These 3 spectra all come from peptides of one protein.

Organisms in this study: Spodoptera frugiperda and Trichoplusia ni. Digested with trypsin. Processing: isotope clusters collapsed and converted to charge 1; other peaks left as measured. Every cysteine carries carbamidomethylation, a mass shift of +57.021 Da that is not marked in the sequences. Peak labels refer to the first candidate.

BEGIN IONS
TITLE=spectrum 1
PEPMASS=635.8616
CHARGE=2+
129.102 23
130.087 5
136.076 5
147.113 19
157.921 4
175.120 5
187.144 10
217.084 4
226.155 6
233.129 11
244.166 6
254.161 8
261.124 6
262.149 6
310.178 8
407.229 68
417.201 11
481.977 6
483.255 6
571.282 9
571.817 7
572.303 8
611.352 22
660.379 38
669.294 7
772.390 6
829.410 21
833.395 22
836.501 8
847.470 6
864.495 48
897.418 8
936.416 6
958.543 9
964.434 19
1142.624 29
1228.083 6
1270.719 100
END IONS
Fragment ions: y1 +K (147.113), y2 +Y (310.178), y3 +P (407.229), y6 +PGV (660.379), y9 +ANI (958.543), y11 +PS (1142.624), y11(2+) (571.817), b2 +KP (226.155), b6 (611.352), b9 +PGV (864.495), y1-H2O (129.102), y1-NH3 (130.087), b9-NH3 (847.470), a9 (836.501), prec (1270.719), PY-CO internal (233.129), PY internal (261.124), PSANI internal (483.255), imm(Y) (136.076)
Best match: KPSANIPGVPYK
Reliability: secure
Could also be: none close

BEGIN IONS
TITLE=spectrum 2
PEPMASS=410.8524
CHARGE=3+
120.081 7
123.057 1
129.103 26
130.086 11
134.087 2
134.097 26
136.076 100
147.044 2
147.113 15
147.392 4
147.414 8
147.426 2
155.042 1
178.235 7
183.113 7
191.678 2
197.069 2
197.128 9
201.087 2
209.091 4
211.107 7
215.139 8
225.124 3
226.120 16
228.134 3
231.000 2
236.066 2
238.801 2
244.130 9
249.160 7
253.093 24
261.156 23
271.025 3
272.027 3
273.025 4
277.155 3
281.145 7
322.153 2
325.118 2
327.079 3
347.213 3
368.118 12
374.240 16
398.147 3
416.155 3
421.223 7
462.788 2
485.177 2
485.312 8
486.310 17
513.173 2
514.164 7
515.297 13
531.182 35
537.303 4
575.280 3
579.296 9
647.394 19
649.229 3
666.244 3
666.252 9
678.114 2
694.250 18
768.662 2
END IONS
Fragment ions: y1 +K (147.113), y2 +N (261.156), y3 +L (374.240), y4 +Y (537.303), b3 +YDH (416.155), b4 +D (531.182), b5 +Y (694.250), y1-H2O (129.103), y1-NH3 (130.086), y2-NH3 (244.130), b3-H2O (398.147), b4-H2O (513.173), a5 (666.252), LN internal (228.134), YL-CO internal (249.160), DH internal (253.093), YL internal (277.155), DHD internal (368.118), imm(Y) (136.076)
Best match: YDHDYYLNK
Reliability: secure
Could also be: none close

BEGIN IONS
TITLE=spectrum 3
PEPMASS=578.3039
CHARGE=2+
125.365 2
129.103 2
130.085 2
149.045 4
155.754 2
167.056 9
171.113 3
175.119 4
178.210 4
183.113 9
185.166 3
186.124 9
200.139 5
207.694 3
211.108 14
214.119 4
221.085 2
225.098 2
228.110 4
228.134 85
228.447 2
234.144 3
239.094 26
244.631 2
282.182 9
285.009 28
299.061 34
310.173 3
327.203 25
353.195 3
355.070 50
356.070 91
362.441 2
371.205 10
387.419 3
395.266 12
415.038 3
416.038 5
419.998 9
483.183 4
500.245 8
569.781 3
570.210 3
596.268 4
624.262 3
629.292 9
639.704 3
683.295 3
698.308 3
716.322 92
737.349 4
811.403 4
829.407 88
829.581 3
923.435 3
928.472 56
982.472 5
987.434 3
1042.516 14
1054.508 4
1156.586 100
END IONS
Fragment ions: y2 +SK (234.144), y3 +H (371.205), y4 +E (500.245), y5 +E (629.292), y6 +S (716.322), y7 +I (829.407), y8 +V (928.472), y9 +N (1042.516), b2 +LN (228.134), b3 +V (327.203), y1-H2O (129.103), y1-NH3 (130.085), y3-H2O (353.195), y6-H2O (698.308), y7-H2O (811.403), b2-NH3 (211.108), b3-NH3 (310.173), a2 (200.139), NV-CO internal (186.124), NV internal (214.119), HS internal (225.098), SEEH internal (483.183)
Best match: LNVISEEHSK
Reliability: secure
Could also be: none close

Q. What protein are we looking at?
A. inositol-phosphate phosphatase (LOC113498047, A0A7E5VZI1, Trichoplusia ni).

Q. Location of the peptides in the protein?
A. LNVISEEHSK (108-117), KPSANIPGVPYK (207-218), YDHDYYLNK (324-332).

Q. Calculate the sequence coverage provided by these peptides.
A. 31 of 341 residues; coverage 9%.